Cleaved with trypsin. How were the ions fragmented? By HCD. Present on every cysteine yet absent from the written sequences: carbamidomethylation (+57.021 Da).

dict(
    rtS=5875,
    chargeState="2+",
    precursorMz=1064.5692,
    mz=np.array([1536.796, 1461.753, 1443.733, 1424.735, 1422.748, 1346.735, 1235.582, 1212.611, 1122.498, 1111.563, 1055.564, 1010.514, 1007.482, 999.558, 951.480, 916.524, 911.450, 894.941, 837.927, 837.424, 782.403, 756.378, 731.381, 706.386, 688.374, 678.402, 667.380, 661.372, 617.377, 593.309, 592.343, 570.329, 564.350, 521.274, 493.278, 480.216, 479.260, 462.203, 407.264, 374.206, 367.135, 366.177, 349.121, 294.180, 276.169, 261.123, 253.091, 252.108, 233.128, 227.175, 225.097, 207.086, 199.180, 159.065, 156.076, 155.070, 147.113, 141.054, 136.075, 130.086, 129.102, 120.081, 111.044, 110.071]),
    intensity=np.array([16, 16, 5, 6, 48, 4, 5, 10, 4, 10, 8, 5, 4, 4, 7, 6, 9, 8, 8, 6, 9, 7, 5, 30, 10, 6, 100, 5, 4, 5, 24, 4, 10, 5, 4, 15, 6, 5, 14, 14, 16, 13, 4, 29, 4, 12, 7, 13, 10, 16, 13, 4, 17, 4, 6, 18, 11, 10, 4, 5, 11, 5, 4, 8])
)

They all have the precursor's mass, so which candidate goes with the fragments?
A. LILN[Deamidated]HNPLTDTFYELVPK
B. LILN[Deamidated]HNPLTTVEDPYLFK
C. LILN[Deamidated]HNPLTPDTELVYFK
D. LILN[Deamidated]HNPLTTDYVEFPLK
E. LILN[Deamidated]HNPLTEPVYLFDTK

Final answer: B, LILN[Deamidated]HNPLTTVEDPYLFK. Matched b and y ions by option: 12 for A, 22 for B, 13 for C, 13 for D and 12 for E.

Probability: 99%
Ions assigned: imm(H) at 110.071 | imm(F) at 120.081 | y1-H2O+ at 129.102 | y1-NH3+ at 130.086 | imm(Y) at 136.075 | y1+ at 147.113 | a2+ at 199.180 | int. N[Deamidated]H-CO at 225.097 | b2+ at 227.175 | int. PY-CO at 233.128 | int. HN at 252.108 | int. N[Deamidated]H at 253.091 | int. PY at 261.123 | y2-H2O+ at 276.169 | y2+ at 294.180 | int. LN[Deamidated]H at 366.177 | int. N[Deamidated]HN at 367.135 | int. PYL at 374.206 | y3+ at 407.264 | int. ILN[Deamidated]H at 479.260 | int. LN[Deamidated]HN at 480.216 | int. PYLF at 521.274 | a5+ at 564.350 | y4+ at 570.329 | b5+ at 592.343 | y5+ at 667.380 | b6-H2O+ at 688.374 | b6+ at 706.386 | b13++ at 731.381 | y6+ at 782.403 | y14++ at 837.424 | y14++ M+1 at 837.927 | y15++ at 894.941 | y7+ at 911.450 | b8+ at 916.524 | y16++ at 951.480 | b9-H2O+ at 999.558 | y8+ at 1010.514 | precursor-H2O++ at 1055.564 | y9+ at 1111.563 | y10+ at 1212.611 | b12+ at 1346.735 | y12+ at 1422.748 | b13-H2O+ at 1443.733 | b13+ at 1461.753 | y13+ at 1536.796